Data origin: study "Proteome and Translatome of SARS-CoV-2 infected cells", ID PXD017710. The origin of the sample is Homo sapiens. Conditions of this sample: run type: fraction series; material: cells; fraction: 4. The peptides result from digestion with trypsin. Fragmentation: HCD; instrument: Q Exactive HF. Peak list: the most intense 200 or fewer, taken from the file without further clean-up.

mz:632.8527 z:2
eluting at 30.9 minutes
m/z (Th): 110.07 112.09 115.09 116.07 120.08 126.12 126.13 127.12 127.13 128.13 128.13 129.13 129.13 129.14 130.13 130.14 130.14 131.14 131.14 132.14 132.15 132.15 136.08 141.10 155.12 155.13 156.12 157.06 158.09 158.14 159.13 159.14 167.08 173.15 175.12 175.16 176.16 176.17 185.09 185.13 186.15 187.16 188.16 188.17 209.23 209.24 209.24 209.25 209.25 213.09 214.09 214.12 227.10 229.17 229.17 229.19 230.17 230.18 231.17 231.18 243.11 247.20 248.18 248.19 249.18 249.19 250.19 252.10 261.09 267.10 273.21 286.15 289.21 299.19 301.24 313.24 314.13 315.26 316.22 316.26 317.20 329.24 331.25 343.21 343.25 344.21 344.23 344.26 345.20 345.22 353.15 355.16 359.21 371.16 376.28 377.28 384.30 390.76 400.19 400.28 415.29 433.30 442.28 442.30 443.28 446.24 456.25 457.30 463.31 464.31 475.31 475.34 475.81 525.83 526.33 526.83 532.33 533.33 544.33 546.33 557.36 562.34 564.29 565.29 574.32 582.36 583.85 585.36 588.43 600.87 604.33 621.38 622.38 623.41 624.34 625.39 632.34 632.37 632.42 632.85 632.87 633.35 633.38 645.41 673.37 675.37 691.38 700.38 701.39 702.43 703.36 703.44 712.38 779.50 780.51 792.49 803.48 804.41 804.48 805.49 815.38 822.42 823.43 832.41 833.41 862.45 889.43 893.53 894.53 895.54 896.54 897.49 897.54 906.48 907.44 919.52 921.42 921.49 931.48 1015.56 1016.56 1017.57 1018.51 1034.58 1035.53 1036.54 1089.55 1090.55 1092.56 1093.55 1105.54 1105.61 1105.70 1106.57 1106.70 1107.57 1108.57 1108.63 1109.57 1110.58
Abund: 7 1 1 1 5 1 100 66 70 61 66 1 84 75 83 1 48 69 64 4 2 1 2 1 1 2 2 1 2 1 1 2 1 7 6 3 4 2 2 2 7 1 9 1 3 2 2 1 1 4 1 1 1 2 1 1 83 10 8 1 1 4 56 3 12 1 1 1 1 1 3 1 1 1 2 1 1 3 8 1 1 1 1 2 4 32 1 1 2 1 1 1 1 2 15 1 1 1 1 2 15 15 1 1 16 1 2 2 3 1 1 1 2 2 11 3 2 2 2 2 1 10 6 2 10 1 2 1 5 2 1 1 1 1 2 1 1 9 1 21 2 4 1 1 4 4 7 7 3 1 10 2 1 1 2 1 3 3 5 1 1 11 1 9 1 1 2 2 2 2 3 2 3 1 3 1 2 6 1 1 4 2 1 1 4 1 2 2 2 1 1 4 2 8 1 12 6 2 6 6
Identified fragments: 376.28 is y(1); 433.30 is y(2); 562.34 is y(3); 691.38 is y(4); 822.42 is y(5); 921.49 is y(6); 344.21 is b(1); 443.28 is b(2); 574.32 is b(3); 703.36 is b(4); 832.41 is b(5); 889.43 is b(6); 544.33 is y(3)-H2O; 673.37 is y(4)-H2O; 804.41 is y(5)-H2O; 815.38 is b(5)-NH3; 316.22 is a(1); 415.29 is a(2); 546.33 is a(3); 675.37 is a(4); 624.34 is prec-NH3^2; 632.85 is prec^2; 230.17 is whole tag; 126.12 is reporter ion; 126.13 is reporter ion; 127.12 is reporter ion; 127.13 is reporter ion; 128.13 is reporter ion; 128.13 is reporter ion; 129.13 is reporter ion; 129.13 is reporter ion; 129.14 is reporter ion; 130.13 is reporter ion; 130.14 is reporter ion; 130.14 is reporter ion; 131.14 is reporter ion; 131.14 is reporter ion; 132.14 is reporter ion isotope; 132.15 is reporter ion isotope; 231.17 is whole tag isotope; 377.28 is y(1) isotope; 633.35 is prec^2 isotope; 823.43 is y(5) isotope; 833.41 is b(5) isotope
Proposed sequence: (tmt)-NVMEEGK(tmt) (99%)
Modified residues: a TMT 6/10/11-plex tag on the N-terminus and a TMT 6/10/11-plex tag on K7
Chemical formula: C48[13C]8H95N11[15N]2O17S
Calculated monoisotopic mass: 1263.6899 Da
Precursor error: +0.8 ppm
Matched intensity: 72%
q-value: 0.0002
Source protein: Coatomer subunit beta' (COPB2, P35606)
Position in protein: 834-840
Protein's organism: Homo sapiens
Precursor neutral mass: 1263.691 Da
Residues whose order the peaks leave open: none
Likely interfering peptide: (tmt)-LGGQDFNQR, charge 2, m/z 632.34; its peaks: 175.12 is y(1); 400.28 is b(2); 457.30 is b(3); 564.29 is y(4); 585.36 is b(4); 700.38 is b(5); 921.42 is y(8); 1089.55 is b(8)